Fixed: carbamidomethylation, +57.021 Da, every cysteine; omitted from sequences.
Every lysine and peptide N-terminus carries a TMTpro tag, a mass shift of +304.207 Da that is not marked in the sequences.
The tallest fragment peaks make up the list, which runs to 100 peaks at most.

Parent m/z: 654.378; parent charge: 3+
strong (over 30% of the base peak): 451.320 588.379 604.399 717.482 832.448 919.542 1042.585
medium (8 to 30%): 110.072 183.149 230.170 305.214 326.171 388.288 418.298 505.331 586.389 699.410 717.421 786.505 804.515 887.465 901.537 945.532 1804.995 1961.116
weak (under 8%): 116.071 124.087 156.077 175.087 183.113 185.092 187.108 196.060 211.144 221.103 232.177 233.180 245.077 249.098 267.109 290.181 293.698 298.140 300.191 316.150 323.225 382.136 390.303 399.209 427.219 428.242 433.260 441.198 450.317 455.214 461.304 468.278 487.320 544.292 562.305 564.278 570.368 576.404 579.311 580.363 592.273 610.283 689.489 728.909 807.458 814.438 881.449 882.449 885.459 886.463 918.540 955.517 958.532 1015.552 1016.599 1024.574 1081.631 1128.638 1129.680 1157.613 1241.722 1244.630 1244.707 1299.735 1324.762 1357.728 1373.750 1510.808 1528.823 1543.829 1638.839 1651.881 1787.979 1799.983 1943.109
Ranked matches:
* LSVLSDPIDEHK (very high, 99%)
Elemental formula: C75[13C]14H147N17[15N]4O27
Monoisotopic mass: 1960.1126 Da
Explained intensity: 84%
Bonds covered: 11 of 11
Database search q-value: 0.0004
From protein: Dystrophin-like (LOC103062955, A0A9F5MVI1)
Protein positions: 1778-1789
Residues whose order the peaks leave open: none
Peak assignments: 919.542 b6 | 588.379 y2 | 1042.585 y6 | 451.320 y1 | 604.399 b3 | 832.448 y4 | 717.482 b4 | 110.072 imm. H | 699.410 y3-H2O | 326.171 internal DPI | 505.331 b2 | 717.421 y3 | 418.298 b1 | 183.149 internal PI-CO | 305.214 whole tag | 804.515 b5 | 1961.116 prec | 945.532 y5 | 901.537 b6-H2O | 586.389 b3-H2O | 786.505 b5-H2O | 455.214 internal PIDE | 390.303 a1 | 1024.574 y6-H2O | 576.404 a3 | 592.273 internal PIDEH | 211.144 internal PI | 267.109 internal EH | 1016.599 b7 | 487.320 b2-H2O | 814.438 y4-H2O | 249.098 internal EH-H2O | 1373.750 b10 | 1357.728 y9 | 1244.707 b9 | 298.140 internal LSD-H2O | 1543.829 y11 | 570.368 y2-H2O | 382.136 internal DEH | 1157.613 y7 | 1129.680 b8 | 316.150 internal LSD | 441.198 internal DPID | 689.489 a4 | 579.311 y7^2 | 728.909 y10^2 | 187.108 internal SV | 1510.808 b11 | 245.077 internal DE | 300.191 internal SVL

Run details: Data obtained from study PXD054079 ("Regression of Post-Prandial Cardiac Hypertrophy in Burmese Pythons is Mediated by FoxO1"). Sample species: Python bivittatus. Digestion protease: trypsin. Mass spectrometer used: Q Exactive HF-X. Note that fragments of known charge are reported as if singly charged.